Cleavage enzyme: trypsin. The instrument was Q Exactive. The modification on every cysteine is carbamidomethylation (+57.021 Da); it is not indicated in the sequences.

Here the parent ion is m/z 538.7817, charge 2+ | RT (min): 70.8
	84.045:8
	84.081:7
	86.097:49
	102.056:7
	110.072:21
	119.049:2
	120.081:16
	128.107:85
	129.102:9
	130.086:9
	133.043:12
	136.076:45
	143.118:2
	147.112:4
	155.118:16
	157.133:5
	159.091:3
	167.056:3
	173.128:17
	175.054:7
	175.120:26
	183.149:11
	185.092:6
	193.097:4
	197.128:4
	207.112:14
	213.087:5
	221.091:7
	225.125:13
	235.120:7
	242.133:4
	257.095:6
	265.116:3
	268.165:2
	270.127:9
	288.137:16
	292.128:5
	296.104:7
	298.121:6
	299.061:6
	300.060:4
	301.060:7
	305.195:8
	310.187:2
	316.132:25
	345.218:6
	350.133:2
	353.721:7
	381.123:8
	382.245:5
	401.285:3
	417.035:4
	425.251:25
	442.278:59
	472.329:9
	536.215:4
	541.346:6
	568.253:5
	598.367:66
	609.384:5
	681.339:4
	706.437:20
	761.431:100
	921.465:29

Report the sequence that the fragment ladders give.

In neutral form, the 2+ precursor at m/z 538.7817 has a mass of 1075.549 Da.

From a start of water plus a proton (19.018), the y ions read from the C-terminal end:
y1 175.120: +156.102 = R
y? 442.278: +267.158 = an unread stretch
y? 541.346: +99.068 = V
y? 598.367: +57.021 = G
y? 761.431: +163.064 = Y
y? 921.465: +160.034 = C(+57.02)
Gap from the last y ion to MH+: 155.09 = L/I with the terminal +42.01

b ions: N-terminus first, starting mass one proton (1.007):
b2 316.132: +315.125 = a gap (could be E + W, in either order)
b4 536.215: +220.083 = a gap (could be G + Y, in either order)

So far the sequence reads [Acetyl]-LCYGV[gap 267.158]R, with masses in place of the unread parts. L is written for L/I.

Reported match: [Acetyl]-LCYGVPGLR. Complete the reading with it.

267.158: PGL, 267.158 by calculation
Calculated mass 1075.548 Da; observed 1075.549 Da.

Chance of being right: 0.85
Ions assigned:
  761.43 y7
  128.11 a1
  598.37 y6
  442.28 y4
  86.10 imm(L/I)
  136.08 imm(Y)
  921.47 y8
  175.12 y1
  425.25 y4-NH3
  316.13 b2
  288.14 a2
  133.04 imm(C(cam))
  381.12 internal CYG
  221.09 internal YG
  541.35 y5
  298.12 b2-H2O
  193.10 internal YG-CO
  536.22 b4
  197.13 internal VP
  268.17 internal PGL